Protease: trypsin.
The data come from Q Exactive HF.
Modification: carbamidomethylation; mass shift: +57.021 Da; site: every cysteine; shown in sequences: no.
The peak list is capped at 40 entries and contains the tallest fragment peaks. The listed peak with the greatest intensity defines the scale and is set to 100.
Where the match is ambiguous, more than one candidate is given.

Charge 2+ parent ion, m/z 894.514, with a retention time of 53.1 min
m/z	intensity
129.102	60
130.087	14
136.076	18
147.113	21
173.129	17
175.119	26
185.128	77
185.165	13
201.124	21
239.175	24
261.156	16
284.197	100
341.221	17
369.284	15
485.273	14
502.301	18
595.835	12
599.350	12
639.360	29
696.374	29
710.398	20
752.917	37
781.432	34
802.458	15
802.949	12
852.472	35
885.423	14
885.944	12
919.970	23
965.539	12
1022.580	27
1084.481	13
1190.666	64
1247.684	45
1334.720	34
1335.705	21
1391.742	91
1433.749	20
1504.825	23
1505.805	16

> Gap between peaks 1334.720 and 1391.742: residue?
Peak-to-peak difference 57.022; matches glycine (G), residue mass 57.021.

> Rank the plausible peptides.
IAVIGSGPAGLAAAHQLNK 99%

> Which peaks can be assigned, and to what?
y1-H2O 129.102, y1-NH3 130.087, y1 147.113, b2 185.128, y2 261.156, b3 284.197, int(AVIG) 341.221, y4-NH3 485.273, y4 502.301, y12^2 595.835, y5 639.360, y15^2 696.374, y6 710.398, y16^2 752.917, y7 781.432, y17^2 802.458, y8 852.472, y10 1022.580, y12 1190.666, y13 1247.684, y14 1334.720, y15 1391.742, y16 1504.825

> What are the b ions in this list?
b2 and b3.